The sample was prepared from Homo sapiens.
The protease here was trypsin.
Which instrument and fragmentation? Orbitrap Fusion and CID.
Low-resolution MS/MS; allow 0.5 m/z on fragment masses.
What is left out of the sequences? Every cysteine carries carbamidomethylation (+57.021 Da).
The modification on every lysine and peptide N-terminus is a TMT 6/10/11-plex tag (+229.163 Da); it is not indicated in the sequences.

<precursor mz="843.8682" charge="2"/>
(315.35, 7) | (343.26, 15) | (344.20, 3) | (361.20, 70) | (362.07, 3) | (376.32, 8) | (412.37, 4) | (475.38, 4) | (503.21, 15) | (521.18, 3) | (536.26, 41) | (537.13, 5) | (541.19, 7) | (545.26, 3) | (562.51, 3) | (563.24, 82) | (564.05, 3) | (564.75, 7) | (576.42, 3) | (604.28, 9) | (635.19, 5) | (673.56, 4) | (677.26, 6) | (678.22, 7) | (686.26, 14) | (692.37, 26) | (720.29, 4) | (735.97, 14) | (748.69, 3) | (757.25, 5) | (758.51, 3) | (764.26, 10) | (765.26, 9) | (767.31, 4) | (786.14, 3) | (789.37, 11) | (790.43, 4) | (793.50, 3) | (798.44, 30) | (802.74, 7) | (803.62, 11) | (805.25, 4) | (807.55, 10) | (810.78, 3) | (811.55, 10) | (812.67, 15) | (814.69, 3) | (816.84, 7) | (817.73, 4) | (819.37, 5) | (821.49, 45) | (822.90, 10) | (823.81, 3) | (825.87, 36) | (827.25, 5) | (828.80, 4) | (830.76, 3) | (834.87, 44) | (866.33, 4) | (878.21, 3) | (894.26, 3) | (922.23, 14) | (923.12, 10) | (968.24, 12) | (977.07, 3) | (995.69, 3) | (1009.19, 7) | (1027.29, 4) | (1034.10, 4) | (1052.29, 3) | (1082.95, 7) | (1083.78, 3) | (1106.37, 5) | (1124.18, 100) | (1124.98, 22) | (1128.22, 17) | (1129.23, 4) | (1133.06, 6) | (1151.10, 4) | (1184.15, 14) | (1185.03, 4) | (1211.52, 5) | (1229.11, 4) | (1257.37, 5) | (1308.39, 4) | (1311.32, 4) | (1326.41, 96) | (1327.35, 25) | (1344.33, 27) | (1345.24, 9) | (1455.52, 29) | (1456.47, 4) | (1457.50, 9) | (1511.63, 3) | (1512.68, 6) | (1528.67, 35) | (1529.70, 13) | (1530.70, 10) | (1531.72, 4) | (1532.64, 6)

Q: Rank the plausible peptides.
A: LCTCGTSDSDEGR - almost certain, 99%

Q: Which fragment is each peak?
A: 343.26 b_1 | 361.20 y_3 | 362.07 y_3 isotope | 503.21 b_2 | 545.26 y_5-H2O | 563.24 y_5 | 564.05 y_5 isotope | 604.28 b_3 | 678.22 y_6 | 764.26 b_4 | 821.49 b_5 | 834.87 prec-H2O++ | 866.33 y_8 | 922.23 b_6 | 1106.37 b_8-H2O | 1124.18 b_8 | 1124.98 b_8 isotope | 1184.15 y_11 | 1185.03 y_11 isotope | 1211.52 b_9 | 1308.39 b_10-H2O | 1326.41 b_10 | 1327.35 b_10 isotope | 1344.33 y_12 | 1345.24 y_12 isotope | 1455.52 b_11 | 1456.47 b_11 isotope | 1512.68 b_12

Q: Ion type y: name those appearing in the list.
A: y3, y5, y6, y8, y11 and y12.

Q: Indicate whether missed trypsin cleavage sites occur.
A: No, none.

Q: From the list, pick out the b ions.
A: b1, b2, b3, b4, b5, b6, b8, b9, b10, b11 and b12.